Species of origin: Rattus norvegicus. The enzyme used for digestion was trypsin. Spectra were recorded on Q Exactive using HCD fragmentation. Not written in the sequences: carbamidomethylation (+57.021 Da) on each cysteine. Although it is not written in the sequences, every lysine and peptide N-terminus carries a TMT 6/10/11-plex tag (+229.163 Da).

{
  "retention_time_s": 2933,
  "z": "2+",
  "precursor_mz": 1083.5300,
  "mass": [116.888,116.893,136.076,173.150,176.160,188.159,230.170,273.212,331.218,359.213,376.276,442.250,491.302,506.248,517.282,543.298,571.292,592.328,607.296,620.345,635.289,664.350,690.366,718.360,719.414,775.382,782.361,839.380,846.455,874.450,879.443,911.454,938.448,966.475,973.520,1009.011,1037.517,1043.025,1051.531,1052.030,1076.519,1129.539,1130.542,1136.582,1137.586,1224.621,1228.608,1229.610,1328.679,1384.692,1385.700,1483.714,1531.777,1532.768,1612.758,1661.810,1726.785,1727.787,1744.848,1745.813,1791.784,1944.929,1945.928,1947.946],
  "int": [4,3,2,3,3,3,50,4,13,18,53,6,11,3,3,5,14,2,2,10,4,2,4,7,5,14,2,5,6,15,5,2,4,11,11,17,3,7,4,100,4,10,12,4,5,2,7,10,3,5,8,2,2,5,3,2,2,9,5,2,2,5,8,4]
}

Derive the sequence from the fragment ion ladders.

At charge 2+, a precursor m/z of 1083.5300 gives a neutral mass of 2165.045 Da.

For the y series, read from the C-terminus and start from water plus a proton (19.018):
y1 376.276: +357.258 = K(+229.16)
y2 491.302: +115.026 = D
y3 620.345: +129.043 = E
y4 719.414: +99.069 = V
y5 879.443: +160.029 = C(+57.02)
y6 966.475: +87.032 = S
y7 1129.539: +163.064 = Y
y8 1228.608: +99.069 = V
y(n) 1384.692: +156.084 = perhaps R, or G + V (order unknown)
y(n) 1531.777: +147.085 = F
Taking the last y ion from MH+ leaves 634.28 = a gap, not read here

The b series goes from the N-terminus, and its starting value is a proton (1.007):
b1 359.213: +358.206 = E with the terminal +229.16
b2 506.248: +147.035 = M(+15.99)
b3 635.289: +129.041 = E
b4 782.361: +147.072 = F
b5 839.380: +57.019 = G
b6 938.448: +99.068 = V
b7 1037.517: +99.069 = V

So the match is EM[Oxidation]EFGVVYSCVEDK, and its mass works out to 2165.043 Da.

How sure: 0.99
Peak assignments:
376.276 → y1
230.170 → whole tag
359.213 → b1
874.450 → b6-64
571.292 → b3-64
775.382 → b5-64
331.218 → a1
1130.542 → y7 13C
491.302 → y2
973.520 → b7-64
966.475 → y6
1129.539 → y7
1229.610 → y8 13C
620.345 → y3
1385.700 → y10 13C
718.360 → b4-64
1228.608 → y8
442.250 → b2-64
1137.586 → b8-64 13C
879.443 → y5
1384.692 → y10
719.414 → y4
839.380 → b5
938.448 → b6
1051.531 → p-64^2+
1136.582 → b8-64
635.289 → b3
1037.517 → b7
506.248 → b2
607.296 → a3
782.361 → b4
1726.785 → b13-64
136.076 → Imm-Y
1531.777 → y11